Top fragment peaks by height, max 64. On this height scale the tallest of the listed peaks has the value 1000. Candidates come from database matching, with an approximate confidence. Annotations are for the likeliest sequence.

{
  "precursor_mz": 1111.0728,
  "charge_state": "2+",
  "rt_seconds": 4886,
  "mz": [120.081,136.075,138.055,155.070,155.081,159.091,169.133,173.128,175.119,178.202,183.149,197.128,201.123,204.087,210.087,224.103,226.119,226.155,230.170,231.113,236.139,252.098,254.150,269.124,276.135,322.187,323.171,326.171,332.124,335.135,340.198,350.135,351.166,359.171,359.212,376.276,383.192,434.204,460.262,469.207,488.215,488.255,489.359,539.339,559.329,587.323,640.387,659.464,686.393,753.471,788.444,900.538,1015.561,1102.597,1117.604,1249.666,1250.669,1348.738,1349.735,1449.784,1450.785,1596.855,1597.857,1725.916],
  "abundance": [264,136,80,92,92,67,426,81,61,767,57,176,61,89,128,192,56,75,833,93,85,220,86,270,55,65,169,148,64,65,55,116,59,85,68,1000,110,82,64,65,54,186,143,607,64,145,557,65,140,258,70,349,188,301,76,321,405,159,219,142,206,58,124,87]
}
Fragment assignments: 376.276: y1; 539.339: y2; 640.387: y3; 753.471: y4; 900.538: y5; 1015.561: y6; 1102.597: y7; 1249.666: y8; 1348.738: y9; 1449.784: y10; 1596.855: y11; 269.124: b3; 252.098: b3-NH3; 351.166: b4-NH3; 155.081: int(GP); 169.133: int(PV-CO); 173.128: int(TV-CO); 197.128: int(PV); 201.123: int(TV); 254.150: int(GPV); 276.135: int(GAF); 326.171: int(PVE); 332.124: int(FSD-H2O); 350.135: int(FSD); 383.192: int(GPVE); 120.081: imm F; 136.075: imm Y; 230.170: tag ion; 1250.669: y8 isotope; 1349.735: y9 isotope; 1450.785: y10 isotope
First choice: NGPVEGAFTVFSDFLTYK[+229.1629], confident
Monoisotopic mass: 2220.1306 Da; Precursor mass error: +0.2 ppm; Matched intensity: 68%; Source protein: Cathepsin B (Ctsb, P10605); Protein's organism: Mus musculus; Order taken from the database: N1-P3, V4-A7

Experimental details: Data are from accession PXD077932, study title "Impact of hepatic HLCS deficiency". The sample comes from Mus musculus. Recorded for this sample: run type: fraction series; material: liver; genotype: Hlcs floxed; time: 24 h fasted; tmt mix: eGFP-injected control and iCre-injected Hlcs liver knockout; fraction: 11. The enzyme used for digestion was trypsin. How were the spectra acquired? On Orbitrap Fusion Lumos, using HCD.